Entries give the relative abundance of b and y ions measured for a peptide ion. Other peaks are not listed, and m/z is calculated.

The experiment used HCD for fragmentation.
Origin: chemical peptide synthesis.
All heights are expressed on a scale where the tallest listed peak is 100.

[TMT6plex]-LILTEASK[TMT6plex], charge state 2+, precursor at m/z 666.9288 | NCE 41
343.254	100	b1
376.276	25	y1
456.338	65	b2
463.308	27	y2
534.345	34	y3
569.422	32	b3
663.387	20	y4
670.470	16	b4
764.435	33	y5
799.513	20	b5
870.550	10	b6
877.519	31	y6
957.582	5	b7
990.603	20	y7

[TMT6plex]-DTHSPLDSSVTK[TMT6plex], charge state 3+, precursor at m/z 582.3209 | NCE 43
292.156	42	b3^2
335.672	55	b4^2
345.197	48	b1
376.276	96	y1
384.198	34	b5^2
440.740	7	b6^2
446.245	54	b2
477.323	100	y2
498.253	14	b7^2
576.392	27	y3
581.829	4	y9^2
583.304	46	b3
663.424	19	y4
670.336	42	b4
750.456	29	y5
865.483	22	y6
978.567	4	y7
1075.620	3	y8

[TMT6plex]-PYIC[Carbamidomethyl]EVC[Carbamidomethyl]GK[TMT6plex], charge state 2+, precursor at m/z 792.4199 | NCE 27
376.276	91	y1
433.297	38	y2
490.286	66	b2
593.328	74	y3
603.370	100	b3
692.396	57	y4
763.401	34	b4
821.439	37	y5
892.444	53	b5
981.469	97	y6
991.512	40	b6
1094.554	21	y7
1151.543	19	b7
1208.564	12	b8
1257.617	12	y8

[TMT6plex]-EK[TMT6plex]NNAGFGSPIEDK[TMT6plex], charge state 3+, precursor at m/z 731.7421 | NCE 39
358.739	5	b2^2
359.213	12	b1
376.276	100	y1
415.745	21	y5^2
472.782	43	b4^2
491.303	31	y2
508.300	28	b5^2
536.811	55	b6^2
610.345	25	b7^2
620.345	45	y3
638.856	37	b8^2
682.372	30	b9^2
733.429	14	y4
787.441	5	b11^2
830.482	36	y5
851.962	2	b12^2
909.475	4	b13^2
917.514	6	y6
918.007	2	y13^2
944.557	5	b4
974.536	11	y7
1015.594	3	b5
1072.615	5	b6
1121.604	3	y8
1178.625	5	y9
1219.684	3	b7
1249.663	2	y10
1276.705	3	b8
1363.737	3	b9

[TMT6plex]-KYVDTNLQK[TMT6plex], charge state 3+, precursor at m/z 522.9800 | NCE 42
376.276	100	y1
418.739	2	b5^2
504.334	68	y2
521.328	77	b2
617.418	21	y3
620.397	22	b3
731.461	7	y4
735.424	35	b4
836.472	5	b5
950.514	8	b6